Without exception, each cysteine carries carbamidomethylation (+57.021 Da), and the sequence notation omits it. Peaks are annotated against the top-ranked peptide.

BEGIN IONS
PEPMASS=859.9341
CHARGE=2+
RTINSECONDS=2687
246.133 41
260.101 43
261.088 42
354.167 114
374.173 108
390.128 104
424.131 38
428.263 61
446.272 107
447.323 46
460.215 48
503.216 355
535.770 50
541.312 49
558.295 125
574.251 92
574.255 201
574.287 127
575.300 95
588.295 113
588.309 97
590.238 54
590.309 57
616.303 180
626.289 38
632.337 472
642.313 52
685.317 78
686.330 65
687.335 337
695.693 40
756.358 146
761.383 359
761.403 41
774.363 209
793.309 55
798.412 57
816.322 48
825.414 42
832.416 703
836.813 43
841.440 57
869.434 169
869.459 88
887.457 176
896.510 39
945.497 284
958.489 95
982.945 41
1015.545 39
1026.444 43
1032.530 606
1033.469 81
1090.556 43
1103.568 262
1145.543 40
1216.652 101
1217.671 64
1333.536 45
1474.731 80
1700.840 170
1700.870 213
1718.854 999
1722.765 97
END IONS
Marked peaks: 261.088: int ME, 374.173: b3, 428.263: y4-18, 446.272: y4, 503.216: b4, 558.295: y5-17, 588.309: a5, 616.303: b5, 632.337: y6, 687.335: b6, 756.358: b7-18, 761.383: y7, 774.363: b7, 832.416: y8, 869.434: b8-18, 887.457: b8, 945.497: y9, 958.489: b9, 1032.530: y10, 1103.568: y11, 1216.652: y12, 1474.731: y14, 1718.854: precursor
Proposed peptide: IMEELASLAEGETAVR, 99%
Calculated monoisotopic mass: 1717.8557 Da; Intensity explained: 68%; Bonds covered: 10 of 15; Protein match: Uncharacterized protein (CCNA_02774, A0A0H3C9Y6); Residues: 34-49; Species: Caulobacter vibrioides; Precursor neutral mass: 1717.854 Da

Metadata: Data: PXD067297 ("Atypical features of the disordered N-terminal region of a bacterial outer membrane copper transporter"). Species of origin: Caulobacter vibrioides NA1000. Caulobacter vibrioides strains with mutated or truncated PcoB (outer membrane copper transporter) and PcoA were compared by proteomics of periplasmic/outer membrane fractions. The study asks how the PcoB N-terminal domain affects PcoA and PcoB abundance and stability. Recorded for this sample: strain: NA1000; medium: PYE. Digestion of the proteins employed trypsin. The instrument used was timsTOF Pro.